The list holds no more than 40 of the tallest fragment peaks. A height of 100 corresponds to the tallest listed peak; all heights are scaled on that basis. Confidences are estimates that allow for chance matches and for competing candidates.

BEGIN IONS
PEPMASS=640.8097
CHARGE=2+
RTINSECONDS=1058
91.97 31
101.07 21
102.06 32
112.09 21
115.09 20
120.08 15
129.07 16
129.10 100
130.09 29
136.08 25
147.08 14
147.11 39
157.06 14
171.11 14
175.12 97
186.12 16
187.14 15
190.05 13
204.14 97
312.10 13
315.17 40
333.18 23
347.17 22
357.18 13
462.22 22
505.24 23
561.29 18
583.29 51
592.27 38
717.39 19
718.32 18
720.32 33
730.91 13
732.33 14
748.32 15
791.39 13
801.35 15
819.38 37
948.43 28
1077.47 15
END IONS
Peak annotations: 147.11 [y1+], 204.14 [y2+], 333.18 [y3+], 462.22 [y4+], 819.38 [b7+], 948.43 [b8+], 1077.47 [b9+], 129.10 [y1-H2O+], 130.09 [y1-NH3+], 186.12 [y2-H2O+], 315.17 [y3-H2O+], 791.39 [a7+], 102.06 [immonium E], 112.09 [immonium R-NH3], 136.08 [immonium Y]
Peptide call: YYHRAGAEEGK
Certainty: strong, 90%
Other candidates: none
Molecular formula: C56H81N17O18 | Bonds covered: 4 of 10 | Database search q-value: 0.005 | Protein match: Isoform 2 of Mitochondrial intermembrane space import and assembly protein 40 (CHCHD4, Q8N4Q1-2) | Organism: Homo sapiens | Residues whose order the peaks leave open: Y1-A7

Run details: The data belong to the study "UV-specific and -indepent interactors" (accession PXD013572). Organism of origin: Homo sapiens. Sample conditions: strain: U2OS Flp-In/T-REx; material: cells, chromatin-enriched fraction; treatment: UV-C irradiation; dose: 20 J/m2; time: 1 h after UV; medium: DMEM with 10% fetal bovine serum. Digest: trypsin. Spectra were recorded on Q Exactive using HCD fragmentation.